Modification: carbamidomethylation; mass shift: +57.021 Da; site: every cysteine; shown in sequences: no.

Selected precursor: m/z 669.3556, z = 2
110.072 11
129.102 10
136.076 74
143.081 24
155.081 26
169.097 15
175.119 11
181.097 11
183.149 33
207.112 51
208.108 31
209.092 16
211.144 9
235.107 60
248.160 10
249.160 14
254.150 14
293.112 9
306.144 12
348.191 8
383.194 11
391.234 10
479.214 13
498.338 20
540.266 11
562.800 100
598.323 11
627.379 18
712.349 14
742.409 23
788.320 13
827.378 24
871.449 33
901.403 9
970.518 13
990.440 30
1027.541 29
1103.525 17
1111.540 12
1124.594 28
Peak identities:
| m/z | ion |
|---|---|
| 175.119 | y1 |
| 498.338 | y4 |
| 627.379 | y5 |
| 742.409 | y6 |
| 871.449 | y7 |
| 970.518 | y8 |
| 1027.541 | y9 |
| 1124.594 | y10 |
| 562.800 | y10 2+ |
| 598.323 | y11 2+ |
| 143.081 | b2 |
| 254.150 | internal PGV |
| 383.194 | internal PGVE |
Suggested sequence: AAAPGVEDEPLLR - secure
Chemical formula: C58H96N16O20; Monoisotopic mass: 1336.6987 Da; Error: -1.5 ppm; Matched intensity: 38%; Bond coverage: 9 of 12; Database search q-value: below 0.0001; Organism: Homo sapiens; Precursor neutral mass: 1336.697 Da
Looks chimeric with: YALYDATYETK, 2+, precursor 669.31. Ions: b2 235.107, y2 248.160, b3 348.191, y4 540.266, y6 712.349, y7 827.378, y8 990.440, y9 1103.525

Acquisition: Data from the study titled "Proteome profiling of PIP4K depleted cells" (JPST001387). Sample from Homo sapiens. Conditions of this sample: strain: U2OS; material: cells. The sample was digested using trypsin. Spectra were acquired on Q Exactive.